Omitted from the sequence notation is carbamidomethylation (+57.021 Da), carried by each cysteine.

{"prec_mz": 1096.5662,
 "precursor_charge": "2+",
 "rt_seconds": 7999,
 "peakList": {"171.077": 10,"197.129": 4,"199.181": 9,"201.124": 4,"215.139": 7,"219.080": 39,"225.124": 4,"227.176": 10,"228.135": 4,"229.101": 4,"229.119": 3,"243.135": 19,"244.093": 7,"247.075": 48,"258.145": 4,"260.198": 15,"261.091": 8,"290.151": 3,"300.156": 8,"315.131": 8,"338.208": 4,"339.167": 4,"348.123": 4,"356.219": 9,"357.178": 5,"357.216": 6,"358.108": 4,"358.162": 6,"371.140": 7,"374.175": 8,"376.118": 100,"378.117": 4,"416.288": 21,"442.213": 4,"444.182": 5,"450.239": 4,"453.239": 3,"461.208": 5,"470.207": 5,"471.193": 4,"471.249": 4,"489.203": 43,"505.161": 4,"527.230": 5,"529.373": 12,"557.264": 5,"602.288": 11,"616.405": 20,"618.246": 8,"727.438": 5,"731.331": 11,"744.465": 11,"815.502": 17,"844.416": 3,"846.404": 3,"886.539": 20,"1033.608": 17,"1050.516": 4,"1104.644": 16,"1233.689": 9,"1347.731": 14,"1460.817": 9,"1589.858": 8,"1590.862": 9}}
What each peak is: [(199.181, "internal-LI-CO"), (201.124, "internal-SL"), (215.139, "internal-EL-CO"), (219.080, "a2"), (225.124, "internal-EL-H2O"), (227.176, "internal-LI"), (228.135, "internal-LN"), (243.135, "internal-EL"), (244.093, "internal-NE"), (247.075, "b2"), (258.145, "internal-SLG"), (260.198, "y2"), (261.091, "internal-ME"), (290.151, "internal-AFA"), (315.131, "internal-NEA"), (338.208, "internal-ELI-H2O"), (339.167, "internal-ELN-H2O"), (348.123, "a3"), (356.219, "internal-ELI"), (357.178, "internal-ELN"), (357.216, "internal-SLGV"), (358.108, "b3-H2O"), (374.175, "internal-MEL"), (376.118, "b3"), (416.288, "y4"), (461.208, "a4"), (471.193, "b4-H2O"), (489.203, "b4"), (529.373, "y5"), (602.288, "b5"), (616.405, "y6"), (727.438, "y7-NH3"), (731.331, "b6"), (744.465, "y7"), (815.502, "y8"), (844.416, "b7"), (886.539, "y9"), (1033.608, "y10"), (1104.644, "y11"), (1233.689, "y12"), (1347.731, "y13"), (1460.817, "y14"), (1589.858, "y15"), (1590.862, "y15 isotope")]
What it could be: {"DMELIELNEAFAAQSLGVIK via the M+1 peak": "highly likely, 90%"}
Calculated monoisotopic mass: 2190.1242 Da
Explained intensity: 86%
Bond coverage: 16 of 19
Precursor neutral mass: 2191.118 Da (M+1 peak)
Stretches of unproven order: D1-M2, G17-V18, I19-K20

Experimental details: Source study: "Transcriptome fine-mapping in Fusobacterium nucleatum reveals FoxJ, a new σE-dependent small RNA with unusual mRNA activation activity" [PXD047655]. The analysed material came from Fusobacterium nucleatum subsp. nucleatum ATCC 23726. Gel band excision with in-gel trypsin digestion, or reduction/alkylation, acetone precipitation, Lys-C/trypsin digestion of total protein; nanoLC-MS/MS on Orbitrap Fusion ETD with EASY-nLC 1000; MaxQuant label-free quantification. Recorded for this sample: strain: ATCC 23726; material: cells; genome: NZ_CP028109.1. Enzymatic digestion was performed using trypsin. MS2 spectra: HCD, acquired on Orbitrap Fusion.